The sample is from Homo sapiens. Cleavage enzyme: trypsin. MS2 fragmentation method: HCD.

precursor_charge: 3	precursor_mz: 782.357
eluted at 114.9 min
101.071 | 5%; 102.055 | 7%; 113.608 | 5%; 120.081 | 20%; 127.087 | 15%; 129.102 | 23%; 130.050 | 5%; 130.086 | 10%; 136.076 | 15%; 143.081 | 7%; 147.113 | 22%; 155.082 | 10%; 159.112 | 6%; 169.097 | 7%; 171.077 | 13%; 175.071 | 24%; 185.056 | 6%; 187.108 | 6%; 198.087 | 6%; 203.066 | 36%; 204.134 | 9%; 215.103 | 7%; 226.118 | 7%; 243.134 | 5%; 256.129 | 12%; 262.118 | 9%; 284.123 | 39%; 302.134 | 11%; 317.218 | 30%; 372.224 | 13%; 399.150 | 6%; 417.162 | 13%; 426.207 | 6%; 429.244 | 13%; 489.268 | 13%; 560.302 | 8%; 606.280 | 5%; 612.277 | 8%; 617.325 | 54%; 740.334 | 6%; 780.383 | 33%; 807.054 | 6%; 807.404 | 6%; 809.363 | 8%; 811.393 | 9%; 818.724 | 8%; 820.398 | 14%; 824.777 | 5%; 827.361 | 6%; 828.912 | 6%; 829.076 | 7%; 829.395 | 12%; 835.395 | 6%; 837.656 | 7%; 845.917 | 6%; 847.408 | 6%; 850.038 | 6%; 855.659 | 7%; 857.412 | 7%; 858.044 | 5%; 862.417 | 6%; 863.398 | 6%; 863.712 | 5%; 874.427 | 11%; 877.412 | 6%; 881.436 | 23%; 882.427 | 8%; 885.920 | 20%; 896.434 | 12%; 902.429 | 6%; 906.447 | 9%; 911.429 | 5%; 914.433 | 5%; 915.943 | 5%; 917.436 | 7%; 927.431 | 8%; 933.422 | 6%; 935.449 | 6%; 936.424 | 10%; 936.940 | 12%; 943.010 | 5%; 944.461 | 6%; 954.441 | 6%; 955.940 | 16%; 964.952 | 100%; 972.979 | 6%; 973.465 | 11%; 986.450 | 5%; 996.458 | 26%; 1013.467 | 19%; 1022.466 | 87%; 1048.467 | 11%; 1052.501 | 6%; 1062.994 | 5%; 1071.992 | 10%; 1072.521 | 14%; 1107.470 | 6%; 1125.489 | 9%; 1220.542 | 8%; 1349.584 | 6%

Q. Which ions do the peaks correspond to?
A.
* 147.113 = y1 +K
* 317.218 = y3 +GL
* 159.112 = y3++
* 489.268 = y5 +GD
* 560.302 = y6 +A
* 617.325 = y7 +G
* 780.383 = y8 +Y
* 881.436 = y9 +T
* 996.458 = y10 +D
* 1125.489 = y11 +E
* 820.398 = y16++
* 885.920 = y17++ +M
* 964.952 = y19++ +GT
* 1022.466 = y20++ +N(+0.98)
* 1071.992 = y21++ +V
* 203.066 = b2 +DS
* 302.134 = b3 +V
* 417.162 = b4 +N(+0.98)
* 1107.470 = b11
* 1220.542 = b12 +L
* 1349.584 = b13 +E
* 129.102 = y1-H2O
* 130.086 = y1-NH3
* 811.393 = y16-H2O++
* 877.412 = y17-NH3++
* 927.431 = y18-H2O++
* 955.940 = y19-H2O++
* 1013.467 = y20-H2O++
* 1062.994 = y21-H2O++
* 185.056 = b2-H2O
* 284.123 = b3-H2O
* 399.150 = b4-H2O
* 175.071 = a2
* 169.097 = internal SV-H2O
* 187.108 = internal SV
* 215.103 = internal VN(+0.98)
* 243.134 = internal LE
* 102.055 = imm. E
* 136.076 = imm. Y

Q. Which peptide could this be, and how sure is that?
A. DSVN(+0.98)GTMARSSLEDTYGAGDGLK (prob. 99%)

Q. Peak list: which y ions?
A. y1, y3, y5, y6, y7, y8, y9, y10, y11, y16, y17, y19, y20 and y21.

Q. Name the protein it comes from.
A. IQ motif and SEC7 domain-containing protein 2 (IQSEC2, Q5JU85), residues 1114 to 1136.

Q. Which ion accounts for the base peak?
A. That's y19++ at m/z 964.952, in other words the last 19 residues (GTMARSSLEDTYGAGDGLK), charge 2+.